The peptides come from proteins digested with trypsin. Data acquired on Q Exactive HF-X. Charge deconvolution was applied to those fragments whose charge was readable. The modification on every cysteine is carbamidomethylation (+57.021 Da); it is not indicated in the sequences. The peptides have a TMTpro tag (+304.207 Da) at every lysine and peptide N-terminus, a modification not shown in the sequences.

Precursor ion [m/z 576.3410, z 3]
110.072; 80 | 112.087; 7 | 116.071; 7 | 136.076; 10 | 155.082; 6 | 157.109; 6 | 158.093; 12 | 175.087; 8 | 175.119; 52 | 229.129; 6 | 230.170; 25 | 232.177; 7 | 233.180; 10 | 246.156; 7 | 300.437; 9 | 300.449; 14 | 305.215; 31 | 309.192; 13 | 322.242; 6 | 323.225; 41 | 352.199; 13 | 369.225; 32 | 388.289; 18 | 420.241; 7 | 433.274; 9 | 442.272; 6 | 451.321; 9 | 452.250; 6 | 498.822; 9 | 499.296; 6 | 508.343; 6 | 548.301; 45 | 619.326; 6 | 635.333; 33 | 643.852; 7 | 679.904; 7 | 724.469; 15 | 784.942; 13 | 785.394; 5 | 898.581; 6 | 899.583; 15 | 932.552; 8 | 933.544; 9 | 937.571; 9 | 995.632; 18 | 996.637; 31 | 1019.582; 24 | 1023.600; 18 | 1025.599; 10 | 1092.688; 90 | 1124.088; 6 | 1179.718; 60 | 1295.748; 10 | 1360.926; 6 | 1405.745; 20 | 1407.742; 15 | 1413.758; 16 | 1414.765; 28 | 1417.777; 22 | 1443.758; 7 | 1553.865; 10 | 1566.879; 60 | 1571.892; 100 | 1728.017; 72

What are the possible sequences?
QDSPPPKPPR
P(correct): 99%

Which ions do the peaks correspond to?
y1 175.119; y3 369.225; y5 898.581; y6 995.632; y7 1092.688; y8 1179.718; b1 433.274; b2 548.301; b3 635.333; b7²⁺ 679.904; y1-H2O 157.109; y1-NH3 158.093; y3-NH3 352.199; int. PPPK 724.469; immonium R-NH3 112.087; whole tag 305.215

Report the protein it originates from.
Tyrosine-protein phosphatase non-receptor type 12 (PTPN12, Q05209), residues 330 to 339.

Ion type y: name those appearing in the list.
y1, y3, y5, y6, y7 and y8.

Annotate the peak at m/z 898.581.
The ion observed at m/z 898.581 is y5. It represents the last 5 residues (PKPPR), charge 1+.